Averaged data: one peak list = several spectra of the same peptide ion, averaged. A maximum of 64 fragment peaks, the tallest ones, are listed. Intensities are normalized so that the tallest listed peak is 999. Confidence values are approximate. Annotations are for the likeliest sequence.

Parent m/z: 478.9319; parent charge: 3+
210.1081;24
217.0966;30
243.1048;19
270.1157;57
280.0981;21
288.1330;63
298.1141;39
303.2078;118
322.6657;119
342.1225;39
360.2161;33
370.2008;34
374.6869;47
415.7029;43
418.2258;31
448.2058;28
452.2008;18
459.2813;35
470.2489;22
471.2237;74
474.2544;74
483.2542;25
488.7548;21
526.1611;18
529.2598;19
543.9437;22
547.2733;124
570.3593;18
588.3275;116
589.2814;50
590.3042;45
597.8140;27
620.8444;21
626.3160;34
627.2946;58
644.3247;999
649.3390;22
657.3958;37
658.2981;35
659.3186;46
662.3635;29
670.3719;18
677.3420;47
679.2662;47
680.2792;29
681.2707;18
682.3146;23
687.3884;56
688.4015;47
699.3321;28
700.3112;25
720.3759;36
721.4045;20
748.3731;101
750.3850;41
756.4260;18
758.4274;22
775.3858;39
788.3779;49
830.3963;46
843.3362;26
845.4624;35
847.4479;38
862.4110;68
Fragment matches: 303.2078 = y3, 360.2161 = y4, 374.6869 = b8++, 415.7029 = b9-NH3++, 459.2813 = y5, 488.7548 = b10++, 529.2598 = b11-H2O++, 588.3275 = y6, 590.3042 = b6, 620.8444 = y13++, 649.3390 = a7, 659.3186 = b7-H2O, 670.3719 = y7-NH3, 677.3420 = b7, 687.3884 = y7, 688.4015 = y7 M+1, 720.3759 = a8, 748.3731 = b8, 758.4274 = y8, 830.3963 = b9-NH3, 845.4624 = y9, 847.4479 = b9
Candidate peptides:
#1 GHRPAASAVEVGGVK - 0.99
Formula: C61H103N21O19
Monoisotopic mass: 1433.7739 Da
Cleavages seen: 8 of 14
Residues the ladder does not order: G1-H2, R3-A6, G13-K15

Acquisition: In terms of species, the sample is from Zea mays. The experiment used CID for fragmentation.